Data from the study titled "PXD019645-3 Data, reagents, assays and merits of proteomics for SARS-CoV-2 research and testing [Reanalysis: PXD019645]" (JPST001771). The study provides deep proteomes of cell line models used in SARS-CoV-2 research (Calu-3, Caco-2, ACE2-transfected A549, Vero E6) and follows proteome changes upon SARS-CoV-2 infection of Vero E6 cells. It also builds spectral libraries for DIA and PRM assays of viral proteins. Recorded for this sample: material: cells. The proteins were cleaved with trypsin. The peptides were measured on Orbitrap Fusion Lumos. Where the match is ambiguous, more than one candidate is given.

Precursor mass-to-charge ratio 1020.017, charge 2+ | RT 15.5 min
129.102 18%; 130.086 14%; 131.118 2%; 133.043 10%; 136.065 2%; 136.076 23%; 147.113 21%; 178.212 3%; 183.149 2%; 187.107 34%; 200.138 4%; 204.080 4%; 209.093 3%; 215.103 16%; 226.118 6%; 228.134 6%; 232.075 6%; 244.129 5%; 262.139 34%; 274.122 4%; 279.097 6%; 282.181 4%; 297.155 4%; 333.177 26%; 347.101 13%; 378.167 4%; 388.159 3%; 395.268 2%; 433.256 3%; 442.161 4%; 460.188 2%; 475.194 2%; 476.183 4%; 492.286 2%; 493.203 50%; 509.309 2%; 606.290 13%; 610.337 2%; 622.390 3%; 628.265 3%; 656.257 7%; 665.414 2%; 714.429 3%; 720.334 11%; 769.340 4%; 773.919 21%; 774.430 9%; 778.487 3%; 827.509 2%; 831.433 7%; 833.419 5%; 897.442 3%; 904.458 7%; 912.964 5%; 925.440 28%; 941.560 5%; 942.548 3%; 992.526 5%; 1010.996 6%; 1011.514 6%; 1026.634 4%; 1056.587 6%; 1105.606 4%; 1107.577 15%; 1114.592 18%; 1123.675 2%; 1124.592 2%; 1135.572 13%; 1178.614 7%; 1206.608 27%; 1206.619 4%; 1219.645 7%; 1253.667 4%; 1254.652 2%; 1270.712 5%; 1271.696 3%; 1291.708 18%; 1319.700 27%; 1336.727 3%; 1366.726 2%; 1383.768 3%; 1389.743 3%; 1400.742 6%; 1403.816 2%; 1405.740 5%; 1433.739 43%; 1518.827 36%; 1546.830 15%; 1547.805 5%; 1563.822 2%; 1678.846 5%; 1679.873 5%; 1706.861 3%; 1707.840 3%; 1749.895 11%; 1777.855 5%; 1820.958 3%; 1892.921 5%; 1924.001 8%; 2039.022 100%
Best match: DVYDYLRPIALNLC(cam)ADK [99%]
Mods: carbamidomethylation on C14 | Theoretical neutral mass: 2038.0194 Da | Cleavages seen: 14 of 16
Matched peaks:
129.102  y(1)-H2O
130.086  y(1)-NH3
133.043  imm(C(cam))
136.076  imm(Y)
147.113  y(1)
187.107  a(2)
200.138  internal-LN-CO
204.080  internal-C(cam)A-CO
215.103  b(2)
228.134  internal-LN
232.075  internal-C(cam)A
244.129  y(2)-H2O
262.139  y(2)
274.122  internal-LC(cam)
279.097  internal-YD
282.181  internal-PIA
333.177  y(3)
347.101  internal-C(cam)AD
378.167  b(3)
395.268  internal-PIAL
433.256  internal-YLR
442.161  internal-YDY
460.188  internal-LC(cam)AD
475.194  y(4)-H2O
476.183  y(4)-NH3
493.203  y(4)
509.309  internal-PIALN
606.290  y(5)
622.390  internal-PIALNL
628.265  a(5)
656.257  b(5)
720.334  y(6)
769.340  b(6)
773.919  b(13)^2
831.433  y(14)^2
833.419  y(7)
897.442  a(7)
904.458  y(8)
912.964  y(15)^2
925.440  b(7)
1011.514  precursor-NH3^2
1107.577  a(9)
1114.592  y(10)
1135.572  b(9)
1178.614  a(10)
1206.619  b(10)
1253.667  y(11)-NH3
1291.708  a(11)
1319.700  b(11)
1383.768  y(12)
1405.740  a(12)
1433.739  b(12)
1518.827  a(13)
1546.830  b(13)
1706.861  b(14)
1892.921  b(16)
1924.001  y(16)
2039.022  precursor